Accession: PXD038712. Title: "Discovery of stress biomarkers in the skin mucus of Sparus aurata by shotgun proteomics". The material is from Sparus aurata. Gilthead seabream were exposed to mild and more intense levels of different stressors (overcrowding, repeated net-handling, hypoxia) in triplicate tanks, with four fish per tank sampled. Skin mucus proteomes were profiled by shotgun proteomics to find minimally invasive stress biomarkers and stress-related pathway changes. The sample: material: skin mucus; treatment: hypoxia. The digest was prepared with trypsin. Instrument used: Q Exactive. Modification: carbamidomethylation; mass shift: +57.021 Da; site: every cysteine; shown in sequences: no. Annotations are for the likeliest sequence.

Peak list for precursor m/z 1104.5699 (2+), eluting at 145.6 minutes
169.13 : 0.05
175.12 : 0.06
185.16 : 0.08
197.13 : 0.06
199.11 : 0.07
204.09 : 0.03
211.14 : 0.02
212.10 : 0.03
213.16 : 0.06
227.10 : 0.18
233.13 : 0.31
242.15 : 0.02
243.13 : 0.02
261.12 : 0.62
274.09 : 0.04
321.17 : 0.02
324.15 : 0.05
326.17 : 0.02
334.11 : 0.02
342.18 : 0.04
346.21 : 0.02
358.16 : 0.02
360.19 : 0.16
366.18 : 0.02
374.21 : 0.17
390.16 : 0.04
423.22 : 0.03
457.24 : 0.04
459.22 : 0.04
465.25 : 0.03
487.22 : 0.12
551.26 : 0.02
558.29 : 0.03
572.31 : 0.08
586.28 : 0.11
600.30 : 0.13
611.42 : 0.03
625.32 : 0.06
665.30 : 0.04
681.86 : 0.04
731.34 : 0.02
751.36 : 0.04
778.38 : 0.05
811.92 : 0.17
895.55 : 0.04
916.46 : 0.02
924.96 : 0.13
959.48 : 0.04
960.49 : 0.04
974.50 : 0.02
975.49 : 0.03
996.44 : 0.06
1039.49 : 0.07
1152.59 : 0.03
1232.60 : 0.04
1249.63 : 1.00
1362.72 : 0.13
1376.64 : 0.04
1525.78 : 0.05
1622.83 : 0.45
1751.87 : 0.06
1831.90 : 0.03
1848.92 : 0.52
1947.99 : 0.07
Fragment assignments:
mz,ion
175.12,y1+ +R
551.26,y5+
665.30,y6+ +N
778.38,y7+ +I
1039.49,y9+ +NF
1152.59,y10+ +L
1249.63,y11+ +P
625.32,y11++
1362.72,y12+ +L
681.86,y12++
1525.78,y13+ +Y
1622.83,y14+ +P
811.92,y14++
1751.87,y15+ +E
1848.92,y16+ +P
924.96,y16++
1947.99,y17+ +V
974.50,y17++
261.12,b2+ +YP
360.19,b3+ +V
457.24,b4+ +P
586.28,b5+ +E
959.48,b8+ +PYL
1232.60,y11-NH3+
1831.90,y16-NH3+
342.18,b3-H2O+
233.13,a2+
558.29,a5+
169.13,internal PV-CO
197.13,internal PV
199.11,internal PE-CO
211.14,internal LP
227.10,internal PE
324.15,internal PEP
326.17,internal VPE
374.21,internal PYL
390.16,internal EPY
423.22,internal PVPE
487.22,internal PEPY
600.30,internal PEPYL
960.49,b8+ isotope
Candidate sequences:
1. YPVPEPYLPLNFINSTGMR (75%)
2. YPVPEPYLPINFINSTGMR (15%)
Leucine and isoleucine cannot be told apart here.
Observed mass: 2207.125 Da